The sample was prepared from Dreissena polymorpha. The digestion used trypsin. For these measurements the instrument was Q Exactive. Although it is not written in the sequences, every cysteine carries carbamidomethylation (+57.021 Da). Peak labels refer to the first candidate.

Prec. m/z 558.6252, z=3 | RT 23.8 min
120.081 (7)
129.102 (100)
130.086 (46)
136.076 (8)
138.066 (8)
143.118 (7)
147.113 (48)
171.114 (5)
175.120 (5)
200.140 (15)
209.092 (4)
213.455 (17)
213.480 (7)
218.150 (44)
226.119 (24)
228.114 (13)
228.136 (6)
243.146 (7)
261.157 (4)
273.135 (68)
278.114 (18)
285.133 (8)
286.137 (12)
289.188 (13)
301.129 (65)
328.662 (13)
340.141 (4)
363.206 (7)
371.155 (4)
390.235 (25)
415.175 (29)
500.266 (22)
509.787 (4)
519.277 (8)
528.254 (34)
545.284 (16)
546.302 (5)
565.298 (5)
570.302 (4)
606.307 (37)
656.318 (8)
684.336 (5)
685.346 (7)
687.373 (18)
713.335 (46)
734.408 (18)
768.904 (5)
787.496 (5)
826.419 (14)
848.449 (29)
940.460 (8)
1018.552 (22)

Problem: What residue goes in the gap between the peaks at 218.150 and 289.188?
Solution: The interval measures 71.038 and matches alanine (A), residue mass 71.037.

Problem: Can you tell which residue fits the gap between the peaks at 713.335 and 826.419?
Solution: A gap of 113.084 fits leucine or isoleucine (L/I), residue mass 113.084.

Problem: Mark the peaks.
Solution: 147.113 (y1 +K) | 218.150 (y2 +A) | 289.188 (y3 +A) | 390.235 (y4 +T) | 519.277 (y5 +E) | 606.307 (y6 +S) | 734.408 (y7 +K) | 848.449 (y8 +N) | 1018.552 (y10 +GL) | 509.787 (y10^2+) | 687.373 (y14^2+) | 768.904 (y15^2+ +Y) | 301.129 (b2 +HY) | 415.175 (b4 +GG) | 528.254 (b5 +L) | 656.318 (b6 +Q) | 328.662 (b6^2+) | 713.335 (b7 +G) | 826.419 (b8 +L) | 940.460 (b9 +N) | 129.102 (y1-H2O) | 130.086 (y1-NH3) | 200.140 (y2-H2O) | 565.298 (y11-NH3^2+) | 340.141 (b3-H2O) | 684.336 (b13-H2O^2+) | 273.135 (a2) | 685.346 (a7) | 143.118 (internal GL-CO) | 171.114 (internal GL) | 228.136 (internal LN) | 243.146 (internal NK) | 278.114 (internal YGG) | 136.076 (immonium Y)

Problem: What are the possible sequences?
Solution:
* HYGGLQGLNKSETAAK	99%